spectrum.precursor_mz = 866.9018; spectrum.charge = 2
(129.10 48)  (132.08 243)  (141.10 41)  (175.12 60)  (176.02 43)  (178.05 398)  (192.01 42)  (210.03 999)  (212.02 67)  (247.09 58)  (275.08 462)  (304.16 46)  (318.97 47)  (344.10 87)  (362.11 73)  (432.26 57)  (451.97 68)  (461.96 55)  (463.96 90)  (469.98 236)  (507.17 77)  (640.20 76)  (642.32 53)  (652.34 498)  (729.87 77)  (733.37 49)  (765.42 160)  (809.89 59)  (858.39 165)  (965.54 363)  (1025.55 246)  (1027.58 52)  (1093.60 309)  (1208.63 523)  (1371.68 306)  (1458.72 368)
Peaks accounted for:
175.12 → y1 +R
304.16 → y2 +E
432.26 → y3 +K
652.34 → y5 +GY
765.42 → y6 +I
965.54 → y8 +VT
1093.60 → y9 +Q
1208.63 → y10 +D
1371.68 → y11 +Y
1458.72 → y12 +S
729.87 → y12^2+
809.89 → y13^2+ +C[Carbamidomethyl]
275.08 → b2 +NC[Carbamidomethyl]
362.11 → b3 +S
640.20 → b5 +YD
344.10 → b3-H2O
507.17 → b4-H2O
247.09 → a2
858.39 → precursor-NH3^2+
Possible peptides: {"NC[Carbamidomethyl]SYDQVTIGYKER": "99%"}
PTMs: carbamidomethylation on C2; Monoisotopic mass: 1731.7886 Da; Precursor error: +0.2 ppm; Matched intensity: 58%; Cleavages seen: 11 of 13; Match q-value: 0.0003; Neutral mass: 1731.789 Da

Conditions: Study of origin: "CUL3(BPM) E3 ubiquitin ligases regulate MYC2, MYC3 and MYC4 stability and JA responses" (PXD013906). The biological material was derived from Arabidopsis thaliana. Recorded for this sample: material: seedlings; genotype: 35S:GFP-BPM6 overexpression; extract: co-immunoprecipitation. Protease for the digest: trypsin. Spectra from Q Exactive.